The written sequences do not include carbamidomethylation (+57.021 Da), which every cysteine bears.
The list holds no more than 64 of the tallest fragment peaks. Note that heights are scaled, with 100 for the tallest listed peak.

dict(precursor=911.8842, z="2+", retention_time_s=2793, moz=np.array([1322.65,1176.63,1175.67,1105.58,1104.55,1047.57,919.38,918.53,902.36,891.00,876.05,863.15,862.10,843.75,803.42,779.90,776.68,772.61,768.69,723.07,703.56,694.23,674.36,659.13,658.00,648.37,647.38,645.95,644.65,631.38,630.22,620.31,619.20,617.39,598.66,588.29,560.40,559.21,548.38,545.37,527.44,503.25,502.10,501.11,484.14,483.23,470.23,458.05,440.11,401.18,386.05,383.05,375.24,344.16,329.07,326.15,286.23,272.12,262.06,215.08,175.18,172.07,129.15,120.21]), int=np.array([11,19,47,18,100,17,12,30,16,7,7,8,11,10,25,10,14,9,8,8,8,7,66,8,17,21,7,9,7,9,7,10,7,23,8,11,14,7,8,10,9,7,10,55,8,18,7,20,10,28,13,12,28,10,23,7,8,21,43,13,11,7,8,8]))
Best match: [Carbamyl]-GGGGGGDFAGEDEGGGQISR
Estimated confidence: high, 85%
Other contenders: another sequence or form, very low, 15%
Modifications: carbamylation on the N-terminus | Formula: C71H107N25O32 | Calculated monoisotopic mass: 1821.7514 Da | Precursor mass error: +1.3 ppm | Bonds covered: 17 of 19 | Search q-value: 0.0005 | Protein: Single-stranded DNA-binding protein (ssb, A0A2N9AS97) | Residues: 118-137 | Organism: Methylorubrum extorquens | Residues the ladder does not order: G16-Q17
Ion assignments: 1104.55 = y11 | 674.36 = y7 | 501.11 = b7 | 1175.67 = y12 | 262.06 = y2 | 918.53 = y9 | 375.24 = y3 | 803.42 = y8 | 329.07 = b5 | 617.39 = y6 | 648.37 = b8 | 272.12 = b4 | 1176.63 = y12 M+1 | 483.23 = b7-H2O | 1105.58 = y11 M+1 | 1047.57 = y10 | 560.40 = y5 | 776.68 = y16++ | 386.05 = b6 | 215.08 = b3 | 919.38 = y9 M+1 | 175.18 = y1 | 1322.65 = y13 | 862.10 = y19++ | 588.29 = y12++ | 502.10 = b7 M+1 | 620.31 = a8 | 120.21 = F immonium | 484.14 = b7-H2O M+1 | 630.22 = b8-H2O

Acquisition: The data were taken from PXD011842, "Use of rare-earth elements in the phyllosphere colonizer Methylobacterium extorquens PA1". Species: Methylorubrum extorquens PA1. Sample details: strain: PA1; material: bacterial cells. The sample was digested using trypsin. Peptides were fragmented with HCD and the spectra were recorded on Orbitrap Fusion. Expect fragment mass errors of up to 0.5 m/z.